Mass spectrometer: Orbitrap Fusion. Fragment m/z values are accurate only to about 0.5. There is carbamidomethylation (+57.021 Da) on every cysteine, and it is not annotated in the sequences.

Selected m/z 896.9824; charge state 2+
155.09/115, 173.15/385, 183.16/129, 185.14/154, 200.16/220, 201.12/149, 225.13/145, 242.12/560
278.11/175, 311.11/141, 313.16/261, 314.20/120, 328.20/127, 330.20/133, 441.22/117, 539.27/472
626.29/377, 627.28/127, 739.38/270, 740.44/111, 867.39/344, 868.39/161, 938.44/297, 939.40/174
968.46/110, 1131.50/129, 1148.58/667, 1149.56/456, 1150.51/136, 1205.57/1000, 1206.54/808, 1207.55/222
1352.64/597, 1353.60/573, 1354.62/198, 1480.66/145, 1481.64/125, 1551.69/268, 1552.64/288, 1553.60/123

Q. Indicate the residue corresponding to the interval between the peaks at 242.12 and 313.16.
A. The spacing of 71.04 matches alanine (A), whose residue mass is 71.04.

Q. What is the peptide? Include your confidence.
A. IQAQFGPLAQLSPQER(+10.01) (99%)

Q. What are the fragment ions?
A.
185.14,y1
225.13,b2-NH3
242.12,b2
313.16,b3
441.22,b4
539.27,y4
626.29,y5
739.38,y6
740.44,y6 isotope
867.39,y7
868.39,y7 isotope
938.44,y8
939.40,y8 isotope
1131.50,y10-NH3
1148.58,y10
1149.56,y10 isotope
1205.57,y11
1206.54,y11 isotope
1352.64,y12
1353.60,y12 isotope
1480.66,y13
1481.64,y13 isotope
1551.69,y14
1552.64,y14 isotope

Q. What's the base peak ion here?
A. m/z 1205.57 is y11: the last 11 residues (GPLAQLSPQER), charge 1+.

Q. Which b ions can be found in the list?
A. b2, b3 and b4.

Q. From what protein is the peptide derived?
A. Signal transducer and activator of transcription 5B (STAT5B, P51692), residues 182 to 197.